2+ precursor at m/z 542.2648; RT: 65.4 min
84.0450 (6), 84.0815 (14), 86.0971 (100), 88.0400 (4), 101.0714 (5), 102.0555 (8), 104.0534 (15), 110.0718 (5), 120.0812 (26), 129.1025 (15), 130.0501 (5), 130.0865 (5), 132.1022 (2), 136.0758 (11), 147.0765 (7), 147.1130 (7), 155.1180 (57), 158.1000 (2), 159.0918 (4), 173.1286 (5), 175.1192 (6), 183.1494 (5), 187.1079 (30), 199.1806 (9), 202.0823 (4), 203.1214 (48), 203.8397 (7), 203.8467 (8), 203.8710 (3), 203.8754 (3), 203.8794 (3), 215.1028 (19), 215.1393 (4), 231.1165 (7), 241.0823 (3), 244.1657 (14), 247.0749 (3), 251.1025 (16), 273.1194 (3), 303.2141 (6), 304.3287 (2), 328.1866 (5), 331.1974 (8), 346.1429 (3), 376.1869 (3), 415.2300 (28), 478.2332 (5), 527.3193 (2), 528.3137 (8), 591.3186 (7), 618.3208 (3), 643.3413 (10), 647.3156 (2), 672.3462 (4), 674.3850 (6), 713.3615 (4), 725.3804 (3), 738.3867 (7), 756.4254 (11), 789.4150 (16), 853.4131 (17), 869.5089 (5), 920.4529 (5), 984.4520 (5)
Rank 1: VMDFLM(ox)SPK
Estimated probability: 0.99
Also possible: none close
Mods: oxidation on M6
Formula: C48H78N10O14S2
Calculated monoisotopic mass: 1082.5140 Da
Precursor mass error: +0.9 ppm
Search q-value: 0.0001
Neutral mass: 1082.515 Da
Ion assignments: {"imm K-NH3": 84.08, "imm L/I": 86.10, "imm D": 88.04, "imm M": 104.05, "imm F": 120.08, "y1-H2O": 129.10, "y1-NH3": 130.09, "y1": 147.11, "a2": 203.12, "b2": 231.12, "y2": 244.17, "int MD": 247.07, "y3": 331.20, "b3": 346.14, "int DFL": 376.19, "y4": 478.23, "y5-CH4SO": 527.32, "y5": 591.32, "y6-CH4SO": 674.39, "y6": 738.39, "y7-CH4SO": 789.42, "y7": 853.41, "y8-CH4SO": 920.45, "y8": 984.45}

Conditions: Digestion: trypsin. The data come from Q Exactive.